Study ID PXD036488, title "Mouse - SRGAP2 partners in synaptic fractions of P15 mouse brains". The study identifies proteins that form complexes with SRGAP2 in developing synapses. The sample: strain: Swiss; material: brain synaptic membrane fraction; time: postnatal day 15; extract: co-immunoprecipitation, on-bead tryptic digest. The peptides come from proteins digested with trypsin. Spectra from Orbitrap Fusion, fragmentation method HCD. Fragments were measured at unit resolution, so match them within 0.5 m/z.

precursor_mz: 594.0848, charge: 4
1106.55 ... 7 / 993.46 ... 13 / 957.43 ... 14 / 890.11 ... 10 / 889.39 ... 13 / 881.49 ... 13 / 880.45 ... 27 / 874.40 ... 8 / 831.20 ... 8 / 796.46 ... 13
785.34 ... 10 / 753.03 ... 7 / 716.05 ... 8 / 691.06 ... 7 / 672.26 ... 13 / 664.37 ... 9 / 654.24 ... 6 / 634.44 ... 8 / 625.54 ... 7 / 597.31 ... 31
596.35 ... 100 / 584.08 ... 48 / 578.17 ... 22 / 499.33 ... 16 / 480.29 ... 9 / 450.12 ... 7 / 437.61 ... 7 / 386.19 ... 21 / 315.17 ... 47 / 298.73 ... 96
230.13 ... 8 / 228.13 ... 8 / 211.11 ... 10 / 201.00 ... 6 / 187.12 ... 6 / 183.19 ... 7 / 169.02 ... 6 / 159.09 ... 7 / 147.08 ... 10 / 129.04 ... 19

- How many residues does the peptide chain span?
  The peptide has 22 residues.

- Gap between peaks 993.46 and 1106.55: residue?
  A gap of 113.09 fits leucine or isoleucine (L/I), residue mass 113.08.

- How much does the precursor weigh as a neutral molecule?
  Subtract 1.00728 from the m/z and multiply the result by 4: 2372.310 Da.

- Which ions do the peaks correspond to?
  147.08,y(1)
315.17,y(3)
386.19,y(4)
499.33,y(5)
596.35,y(6)
298.73,y(6)++
634.44,y(12)++
691.06,y(13)++
716.05,y(20)+++
228.13,b(2)
480.29,b(4)
664.37,b(6)
993.46,b(9)
1106.55,b(10)
796.46,b(14)++
889.39,b(16)++
129.04,y(1)-H2O
211.11,b(2)-NH3
597.31,y(6) 13C

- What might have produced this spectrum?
  VQDHIASELLKNKDSVPLAPAK (high)

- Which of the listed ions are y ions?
  y1, y3, y4, y5, y6, y12, y13 and y20.

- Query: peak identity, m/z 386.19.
  Assignment for m/z 386.19: y(4), i.e. the last 4 residues (APAK), charge 1+.

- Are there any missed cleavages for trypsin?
  Missed after K11 and K13; count 2.

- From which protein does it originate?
  Microtubule-associated protein 6 (Map6, Q7TSJ2), residues 663 to 684.